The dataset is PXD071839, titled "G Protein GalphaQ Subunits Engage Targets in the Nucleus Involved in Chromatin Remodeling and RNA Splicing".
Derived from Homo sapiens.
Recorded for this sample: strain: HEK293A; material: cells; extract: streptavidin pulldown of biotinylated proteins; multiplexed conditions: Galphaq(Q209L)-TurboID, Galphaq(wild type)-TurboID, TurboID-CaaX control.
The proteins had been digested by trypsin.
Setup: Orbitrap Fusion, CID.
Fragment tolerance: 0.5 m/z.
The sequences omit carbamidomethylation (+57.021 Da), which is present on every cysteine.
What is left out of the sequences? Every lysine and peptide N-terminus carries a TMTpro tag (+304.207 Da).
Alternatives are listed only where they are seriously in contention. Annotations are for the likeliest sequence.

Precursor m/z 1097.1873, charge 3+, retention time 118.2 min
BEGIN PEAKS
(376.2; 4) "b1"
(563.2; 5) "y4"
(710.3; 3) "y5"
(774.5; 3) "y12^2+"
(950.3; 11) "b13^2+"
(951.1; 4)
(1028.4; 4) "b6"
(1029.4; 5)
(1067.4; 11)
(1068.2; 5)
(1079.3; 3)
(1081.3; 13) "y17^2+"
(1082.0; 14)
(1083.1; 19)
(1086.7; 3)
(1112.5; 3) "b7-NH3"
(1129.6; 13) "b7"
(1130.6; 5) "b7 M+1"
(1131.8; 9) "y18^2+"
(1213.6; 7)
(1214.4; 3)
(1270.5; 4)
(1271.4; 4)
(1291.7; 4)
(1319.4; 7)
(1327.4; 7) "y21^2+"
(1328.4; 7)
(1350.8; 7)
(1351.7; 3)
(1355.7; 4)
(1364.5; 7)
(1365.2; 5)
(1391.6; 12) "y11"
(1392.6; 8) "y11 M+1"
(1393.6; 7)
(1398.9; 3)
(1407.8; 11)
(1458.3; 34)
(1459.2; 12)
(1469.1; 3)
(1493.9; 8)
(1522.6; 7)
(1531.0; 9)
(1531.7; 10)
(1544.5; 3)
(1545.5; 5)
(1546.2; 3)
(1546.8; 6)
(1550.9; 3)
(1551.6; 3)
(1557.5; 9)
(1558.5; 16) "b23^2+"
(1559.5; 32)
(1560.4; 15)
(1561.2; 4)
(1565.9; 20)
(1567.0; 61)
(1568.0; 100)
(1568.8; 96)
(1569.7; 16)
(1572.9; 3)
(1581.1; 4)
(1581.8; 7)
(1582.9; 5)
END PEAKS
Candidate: ATCNNYTPQFQLRPSYSSCFPQYR, high, 90%
Modifications: only the fixed ones
Theoretical neutral mass: 3288.5405 Da
Precursor mass error: -0.1 ppm
Explained intensity: 15%
Backbone bonds with an ion: 9 of 23
Residues whose order the peaks leave open: T2-C3, N4-Y6, P8-L12, P14-C19, P21-Y23